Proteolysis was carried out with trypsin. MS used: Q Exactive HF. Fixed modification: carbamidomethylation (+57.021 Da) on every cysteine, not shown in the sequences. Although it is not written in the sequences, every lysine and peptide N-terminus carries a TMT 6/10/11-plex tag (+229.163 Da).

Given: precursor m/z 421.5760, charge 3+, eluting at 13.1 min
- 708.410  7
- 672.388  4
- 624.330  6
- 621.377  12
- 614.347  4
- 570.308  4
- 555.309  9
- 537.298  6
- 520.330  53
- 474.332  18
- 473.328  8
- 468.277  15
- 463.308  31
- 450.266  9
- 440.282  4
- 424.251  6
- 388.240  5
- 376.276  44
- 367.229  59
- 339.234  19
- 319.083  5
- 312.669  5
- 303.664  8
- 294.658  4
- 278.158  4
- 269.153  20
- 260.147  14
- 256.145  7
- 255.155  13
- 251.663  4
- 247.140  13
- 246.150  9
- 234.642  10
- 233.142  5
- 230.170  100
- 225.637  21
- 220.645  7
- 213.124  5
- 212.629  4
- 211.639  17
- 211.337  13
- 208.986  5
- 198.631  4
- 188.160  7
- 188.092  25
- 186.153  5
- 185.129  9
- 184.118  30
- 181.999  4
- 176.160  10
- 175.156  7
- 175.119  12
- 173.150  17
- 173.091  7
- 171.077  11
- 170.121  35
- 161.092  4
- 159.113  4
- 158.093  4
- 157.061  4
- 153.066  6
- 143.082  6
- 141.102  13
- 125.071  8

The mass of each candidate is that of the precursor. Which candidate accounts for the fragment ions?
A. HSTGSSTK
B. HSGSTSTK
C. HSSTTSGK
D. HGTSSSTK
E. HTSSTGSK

Candidate E, HTSSTGSK. The b and y ion matches total 6 for A, 4 for B, 5 for C, 5 for D and 11 for E.

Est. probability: 99%
Interpreted peaks:
- 184.118: b1²⁺
- 225.637: b2-H2O²⁺
- 230.170: intact tag
- 234.642: b2²⁺
- 251.663: y3-H2O²⁺
- 269.153: b3-H2O²⁺
- 278.158: b3²⁺
- 312.669: b4-H2O²⁺
- 339.234: a1
- 367.229: b1
- 376.276: y1
- 440.282: a2
- 450.266: b2-H2O
- 463.308: y2
- 468.277: b2
- 520.330: y3
- 537.298: b3-H2O
- 555.309: b3
- 621.377: y4
- 624.330: b4-H2O
- 708.410: y5